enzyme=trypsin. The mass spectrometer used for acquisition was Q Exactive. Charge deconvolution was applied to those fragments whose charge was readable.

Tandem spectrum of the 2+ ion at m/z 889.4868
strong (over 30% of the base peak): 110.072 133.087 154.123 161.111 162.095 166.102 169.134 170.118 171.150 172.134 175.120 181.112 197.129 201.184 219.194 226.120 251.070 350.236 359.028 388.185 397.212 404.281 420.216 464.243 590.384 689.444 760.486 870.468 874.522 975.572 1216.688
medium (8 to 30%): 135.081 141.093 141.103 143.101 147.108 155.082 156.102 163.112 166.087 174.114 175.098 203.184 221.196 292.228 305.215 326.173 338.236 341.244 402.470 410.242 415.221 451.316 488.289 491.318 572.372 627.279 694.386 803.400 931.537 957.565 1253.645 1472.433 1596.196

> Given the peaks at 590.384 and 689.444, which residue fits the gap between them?
A residue mass of 99.068, that of valine (V), matches the observed gap of 99.060.

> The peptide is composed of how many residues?
Peptide length = 15 residues.

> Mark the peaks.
{"166.087": "y1 +F", "803.400": "y8", "404.281": "b1 +(itraq8)-V", "491.318": "b2 +S", "590.384": "b3 +V", "689.444": "b4 +V", "760.486": "b5 +A", "874.522": "b6 +N", "975.572": "b7 +T", "1216.688": "b10 +PSG", "572.372": "b3-H2O", "957.565": "b7-H2O", "326.173": "int(PVE)", "397.212": "int(PVEA)", "305.215": "whole tag"}

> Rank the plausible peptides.
(itraq8)-VSVVANTPSGPVEAF, fairly confident

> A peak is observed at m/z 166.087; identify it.
Peak at m/z 166.087, assigned y1: the last residue (F), charge 1+.

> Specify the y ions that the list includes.
y1 and y8.

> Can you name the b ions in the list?
b1, b2, b3, b4, b5, b6, b7 and b10.